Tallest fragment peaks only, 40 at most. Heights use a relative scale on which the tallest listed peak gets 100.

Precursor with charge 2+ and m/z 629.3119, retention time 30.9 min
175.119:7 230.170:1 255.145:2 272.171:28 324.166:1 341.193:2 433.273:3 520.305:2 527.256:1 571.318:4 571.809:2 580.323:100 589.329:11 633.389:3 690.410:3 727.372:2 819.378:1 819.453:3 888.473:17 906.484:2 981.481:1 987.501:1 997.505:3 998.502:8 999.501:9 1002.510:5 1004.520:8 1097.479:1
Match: (tmtpro)-QSLGES(ph)PR
Probability correct: 0.99
Modified residues: a TMTpro tag on the N-terminus and phosphorylation on S6
Formula: C43[13C]7H86N13[15N]2O20P
Theoretical neutral mass: 1256.6087 Da
Precursor error: +0.5 ppm
Intensity explained: 74%
Bond coverage: 7 of 7
Protein match: Actin-binding LIM protein 1 (ABLIM1, O14639)
Protein positions: 421-428
Protein's organism: Homo sapiens
Order not shown by the fragments: none
Labelled peaks: [(175.119, "y1"), (255.145, "y2-17"), (272.171, "y2"), (341.193, "y3-98"), (433.273, "b1"), (520.305, "b2"), (527.256, "y5-98"), (580.323, "precursor-98(2+)"), (633.389, "b3"), (690.410, "b4"), (727.372, "y7-98"), (819.453, "b5"), (888.473, "b6-98")]

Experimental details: The material is from Homo sapiens. Recorded for this sample: run type: fraction series; extract: Fe-NTA phosphopeptide enrichment; fraction: 9. The proteins had been digested by trypsin. Note that the data were acquired on Orbitrap Ascend with HCD fragmentation.